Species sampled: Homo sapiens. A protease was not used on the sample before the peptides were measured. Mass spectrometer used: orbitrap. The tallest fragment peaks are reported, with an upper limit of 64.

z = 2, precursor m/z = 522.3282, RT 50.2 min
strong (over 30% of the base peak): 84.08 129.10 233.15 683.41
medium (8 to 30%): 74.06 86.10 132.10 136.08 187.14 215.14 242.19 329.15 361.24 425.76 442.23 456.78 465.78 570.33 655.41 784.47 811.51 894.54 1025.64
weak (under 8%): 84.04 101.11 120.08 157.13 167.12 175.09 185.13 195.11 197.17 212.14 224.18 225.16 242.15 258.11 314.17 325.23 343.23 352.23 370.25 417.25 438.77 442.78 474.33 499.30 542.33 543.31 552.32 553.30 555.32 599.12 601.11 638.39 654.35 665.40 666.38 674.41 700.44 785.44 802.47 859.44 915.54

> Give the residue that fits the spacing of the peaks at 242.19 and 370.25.
Between the peaks lies a gap of 128.06, matching glutamine (Q), for which the residue mass is 128.06.

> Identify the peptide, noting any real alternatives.
KLQEALKTI - 0.99

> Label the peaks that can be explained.
y1 132.10
y2 233.15
y3 361.24
y4 474.33
y6 674.41
y7 802.47
y8 915.54
b2 242.19
b3 370.25
b5 570.33
b6 683.41
b7 811.51
b8++ 456.78
y2-H2O 215.14
y3-H2O 343.23
y7-H2O 784.47
y7-NH3 785.44
b2-H2O 224.18
b2-NH3 225.16
b3-H2O 352.23
b5-H2O 552.32
b5-NH3 553.30
b6-H2O 665.40
b6-NH3 666.38
b8-H2O 894.54
a1 101.11
a5 542.33
a6 655.41
internal AL-CO 157.13
internal AL 185.13
internal LQ 242.15
internal QE 258.11
internal EAL 314.17
internal QEA 329.15
internal LQEA 442.23
Imm-T 74.06
Imm-E-H2O 84.04
Imm-K-NH3 84.08
Imm-L/I 86.10

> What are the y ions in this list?
y1, y2, y3, y4, y6, y7 and y8.

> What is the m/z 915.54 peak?
What appears at m/z 915.54 is y8, namely the last 8 residues (LQEALKTI), charge 1+.